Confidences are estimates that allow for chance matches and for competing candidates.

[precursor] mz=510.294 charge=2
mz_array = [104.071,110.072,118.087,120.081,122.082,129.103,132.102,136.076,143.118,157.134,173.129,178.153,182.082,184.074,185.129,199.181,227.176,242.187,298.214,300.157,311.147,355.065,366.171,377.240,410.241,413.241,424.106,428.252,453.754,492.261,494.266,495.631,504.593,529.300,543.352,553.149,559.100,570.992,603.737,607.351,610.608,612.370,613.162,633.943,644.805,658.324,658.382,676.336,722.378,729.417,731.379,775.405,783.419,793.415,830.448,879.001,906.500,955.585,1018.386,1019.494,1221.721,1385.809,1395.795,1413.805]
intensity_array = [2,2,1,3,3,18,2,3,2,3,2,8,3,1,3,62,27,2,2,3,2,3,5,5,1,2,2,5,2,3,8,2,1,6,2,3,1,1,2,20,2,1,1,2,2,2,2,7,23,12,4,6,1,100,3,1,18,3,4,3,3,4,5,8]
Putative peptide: LLADLKTM(ox)V
ID confidence: very high, 99%
PTMs: oxidation on M8 | Matched intensity: 69% | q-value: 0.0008 | Stretches of unproven order: T7-M8
Peak annotations: y1 at 118.087 | int(LA-CO) at 157.134 | int(LA) at 185.129 | a2 at 199.181 | b2 at 227.176 | int(LK) at 242.187 | b3 at 298.214 | int(LAD) at 300.157 | y3 at 366.171 | b4 at 413.241 | int(ADLK) at 428.252 | y8²⁺ at 453.754 | y4 at 494.266 | y5-CH4SO at 543.352 | y5 at 607.351 | y6-CH4SO at 658.382 | y6 at 722.378 | y7-CH4SO at 729.417 | y7-H2O at 775.405 | y7 at 793.415 | y8 at 906.500

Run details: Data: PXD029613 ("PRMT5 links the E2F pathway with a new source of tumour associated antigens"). The sample was taken from Homo sapiens. Experimental condition: strain: HCT116; material: colon cancer cells. A protease was not used on the sample before the peptides were measured. Spectra from Orbitrap Fusion Lumos.